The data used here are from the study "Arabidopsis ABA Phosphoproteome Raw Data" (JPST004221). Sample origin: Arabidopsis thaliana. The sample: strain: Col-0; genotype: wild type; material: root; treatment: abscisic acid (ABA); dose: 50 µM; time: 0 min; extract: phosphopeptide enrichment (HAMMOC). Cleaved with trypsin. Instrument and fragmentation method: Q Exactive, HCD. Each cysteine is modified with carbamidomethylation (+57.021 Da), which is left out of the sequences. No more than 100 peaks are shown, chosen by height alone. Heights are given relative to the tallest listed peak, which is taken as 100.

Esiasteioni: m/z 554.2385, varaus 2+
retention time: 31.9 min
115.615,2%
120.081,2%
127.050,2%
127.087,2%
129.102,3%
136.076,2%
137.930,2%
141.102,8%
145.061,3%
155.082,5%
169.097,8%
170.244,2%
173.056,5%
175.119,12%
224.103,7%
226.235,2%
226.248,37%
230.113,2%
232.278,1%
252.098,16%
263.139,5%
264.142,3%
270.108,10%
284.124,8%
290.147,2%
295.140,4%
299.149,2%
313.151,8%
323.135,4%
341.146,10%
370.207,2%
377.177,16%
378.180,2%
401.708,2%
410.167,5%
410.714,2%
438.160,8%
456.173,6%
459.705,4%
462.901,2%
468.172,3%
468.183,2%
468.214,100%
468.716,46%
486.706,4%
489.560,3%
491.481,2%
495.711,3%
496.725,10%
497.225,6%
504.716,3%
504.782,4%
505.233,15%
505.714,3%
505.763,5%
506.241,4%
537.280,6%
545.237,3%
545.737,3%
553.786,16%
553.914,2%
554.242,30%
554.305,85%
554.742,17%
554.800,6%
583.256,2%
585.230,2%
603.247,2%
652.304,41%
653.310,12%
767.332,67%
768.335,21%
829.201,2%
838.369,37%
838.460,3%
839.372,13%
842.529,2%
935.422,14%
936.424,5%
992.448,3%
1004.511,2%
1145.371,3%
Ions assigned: 120.081: imm(F), 127.087: int. GP-CO, 141.102: int. PA-CO, 145.061: a2, 155.082: int. GP, 169.097: int. PA, 173.056: b2, 175.119: y1, 252.098: b3-H2O, 270.108: b3, 284.124: int. PAD, 290.147: y2, 313.151: a4, 323.135: b4-H2O, 341.146: b4, 377.177: y3, 378.180: y3 isotope, 438.160: b5-H2O, 456.173: b5, 459.705: y8-NH3++, 468.214: y8++, 468.716: y8++ isotope, 496.725: y9++, 497.225: y9++ isotope, 505.233: y4, 506.241: y4 isotope, 545.237: prec-H2O++, 545.737: prec-H2O++ isotope, 554.242: prec++, 554.742: prec++ isotope, 585.230: b6-H2O, 603.247: b6, 652.304: y5, 653.310: y5 isotope, 767.332: y6, 768.335: y6 isotope, 838.369: y7, 839.372: y7 isotope, 935.422: y8, 936.424: y8 isotope, 992.448: y9
Proposed sequence: N(+0.98)GPADFQSDR (confidence 99%)
Molecular formula: C45H66N14O19
Theoretical neutral mass: 1106.4629 Da
Error: -0.4 ppm
Intensity explained: 71%
Bonds covered: 9 of 9
Measured neutral mass: 1106.462 Da
Residues the ladder does not order: none